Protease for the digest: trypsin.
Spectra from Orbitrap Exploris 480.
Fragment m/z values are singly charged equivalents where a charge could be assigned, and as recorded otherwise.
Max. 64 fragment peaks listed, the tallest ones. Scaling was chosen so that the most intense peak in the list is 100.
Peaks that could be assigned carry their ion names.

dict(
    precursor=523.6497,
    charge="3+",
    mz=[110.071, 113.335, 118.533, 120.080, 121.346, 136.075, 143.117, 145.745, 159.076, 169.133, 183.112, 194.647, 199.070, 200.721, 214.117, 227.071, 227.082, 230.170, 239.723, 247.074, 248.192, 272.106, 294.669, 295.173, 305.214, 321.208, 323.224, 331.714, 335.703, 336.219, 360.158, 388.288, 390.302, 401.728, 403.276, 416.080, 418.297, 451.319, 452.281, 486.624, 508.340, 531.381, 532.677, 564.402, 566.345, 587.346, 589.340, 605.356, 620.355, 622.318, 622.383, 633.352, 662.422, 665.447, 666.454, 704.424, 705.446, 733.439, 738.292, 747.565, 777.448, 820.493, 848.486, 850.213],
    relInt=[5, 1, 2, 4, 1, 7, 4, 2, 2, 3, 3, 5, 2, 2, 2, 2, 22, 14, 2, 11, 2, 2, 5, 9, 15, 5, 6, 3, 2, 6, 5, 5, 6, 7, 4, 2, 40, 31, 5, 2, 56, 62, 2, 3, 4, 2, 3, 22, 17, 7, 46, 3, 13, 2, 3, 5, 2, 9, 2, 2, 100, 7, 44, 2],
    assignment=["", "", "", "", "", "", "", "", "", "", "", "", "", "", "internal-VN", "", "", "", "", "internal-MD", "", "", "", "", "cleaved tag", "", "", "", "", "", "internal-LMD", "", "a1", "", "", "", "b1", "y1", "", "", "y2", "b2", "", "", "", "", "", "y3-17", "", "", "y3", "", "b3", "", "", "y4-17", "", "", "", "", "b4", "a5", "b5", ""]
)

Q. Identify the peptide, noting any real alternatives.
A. [+304.2071]-LLMDAVNGK[+304.2071]
Confidence: 99%

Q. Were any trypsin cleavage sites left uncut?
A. Zero.

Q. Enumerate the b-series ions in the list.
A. b1, b2, b3, b4 and b5.

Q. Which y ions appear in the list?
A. y1, y2 and y3.

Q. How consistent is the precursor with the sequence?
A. Calculated m/z 523.6490 implies an error of +1.3 ppm.